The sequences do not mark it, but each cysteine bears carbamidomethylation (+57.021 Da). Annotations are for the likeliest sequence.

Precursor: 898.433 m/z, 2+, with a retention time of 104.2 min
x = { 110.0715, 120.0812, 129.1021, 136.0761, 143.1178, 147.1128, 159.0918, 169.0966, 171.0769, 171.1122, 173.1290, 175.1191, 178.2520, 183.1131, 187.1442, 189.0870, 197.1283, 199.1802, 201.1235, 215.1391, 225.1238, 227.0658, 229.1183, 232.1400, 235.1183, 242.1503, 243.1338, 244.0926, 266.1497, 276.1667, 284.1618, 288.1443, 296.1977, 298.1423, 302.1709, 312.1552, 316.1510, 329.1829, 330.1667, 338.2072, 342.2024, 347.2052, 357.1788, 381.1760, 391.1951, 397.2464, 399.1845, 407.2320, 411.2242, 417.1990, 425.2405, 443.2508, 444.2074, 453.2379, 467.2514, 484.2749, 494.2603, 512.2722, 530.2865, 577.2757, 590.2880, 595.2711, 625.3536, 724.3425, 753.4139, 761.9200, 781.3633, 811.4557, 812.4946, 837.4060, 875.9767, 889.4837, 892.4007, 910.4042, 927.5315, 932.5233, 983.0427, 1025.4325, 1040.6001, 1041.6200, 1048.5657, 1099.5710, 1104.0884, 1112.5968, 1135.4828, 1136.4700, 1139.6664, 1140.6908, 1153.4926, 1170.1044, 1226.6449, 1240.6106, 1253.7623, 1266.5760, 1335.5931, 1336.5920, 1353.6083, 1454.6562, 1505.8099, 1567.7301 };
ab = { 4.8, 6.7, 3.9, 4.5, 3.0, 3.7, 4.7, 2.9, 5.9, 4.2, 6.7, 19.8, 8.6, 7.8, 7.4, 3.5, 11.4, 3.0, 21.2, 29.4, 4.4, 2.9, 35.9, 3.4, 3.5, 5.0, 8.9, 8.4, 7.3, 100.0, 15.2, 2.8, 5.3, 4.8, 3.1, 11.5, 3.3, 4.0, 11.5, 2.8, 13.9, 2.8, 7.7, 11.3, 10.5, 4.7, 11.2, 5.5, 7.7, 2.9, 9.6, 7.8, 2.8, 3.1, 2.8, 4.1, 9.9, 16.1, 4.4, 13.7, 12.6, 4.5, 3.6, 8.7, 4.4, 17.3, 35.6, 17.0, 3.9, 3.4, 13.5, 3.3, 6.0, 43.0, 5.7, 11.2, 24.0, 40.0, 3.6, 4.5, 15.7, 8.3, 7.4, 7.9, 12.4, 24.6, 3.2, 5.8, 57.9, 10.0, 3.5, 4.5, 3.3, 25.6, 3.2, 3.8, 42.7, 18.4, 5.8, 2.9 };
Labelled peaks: 175.1191 [y1 +R]; 276.1667 [y2 +T]; 391.1951 [y3 +D]; 577.2757 [y4 +W]; 724.3425 [y5 +F]; 781.3633 [y6 +G]; 910.4042 [y7 +E]; 1025.4325 [y8 +D]; 1153.4926 [y9 +Q]; 1266.5760 [y10 +I]; 1353.6083 [y11 +S]; 1454.6562 [y12 +T]; 1567.7301 [y13 +L]; 229.1183 [b2 +LD]; 342.2024 [b3 +L]; 443.2508 [b4 +T]; 530.2865 [b5 +S]; 892.4007 [y7-H2O]; 1135.4828 [y9-H2O]; 1136.4700 [y9-NH3]; 1335.5931 [y11-H2O]; 1336.5920 [y11-NH3]; 425.2405 [b4-H2O]; 512.2722 [b5-H2O]; 625.3536 [b6-H2O]; 753.4139 [b7-H2O]; 201.1235 [a2]; 171.0769 [int(TS-H2O)]; 187.1442 [int(LT-CO)]; 189.0870 [int(TS)]; 197.1283 [int(LT-H2O)]; 215.1391 [int(LT)]; 242.1503 [int(IQ)]; 244.0926 [int(QD)]; 284.1618 [int(LTS-H2O)]; 302.1709 [int(LTS)]; 312.1552 [int(DLT-H2O)]; 329.1829 [int(SIQ)]; 330.1667 [int(DLT)]; 357.1788 [int(IQD)]; 417.1990 [int(DLTS)]; 444.2074 [int(SIQD)]; 120.0812 [imm. F]; 159.0918 [imm. W]
Candidates, best first:
#1 LDLTSIQDEGFWDTR: confident
Chemical formula: C79H118N20O28 | Calculated monoisotopic mass: 1794.8424 Da | Matched intensity: 67% | Backbone bonds with an ion: 13 of 14 | Measured neutral mass: 1794.851 Da

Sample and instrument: Origin (species): Moorella thermoacetica ATCC 39073. Enzymatic digestion was performed using trypsin. Recorded with HCD fragmentation (instrument: Orbitrap Fusion Lumos).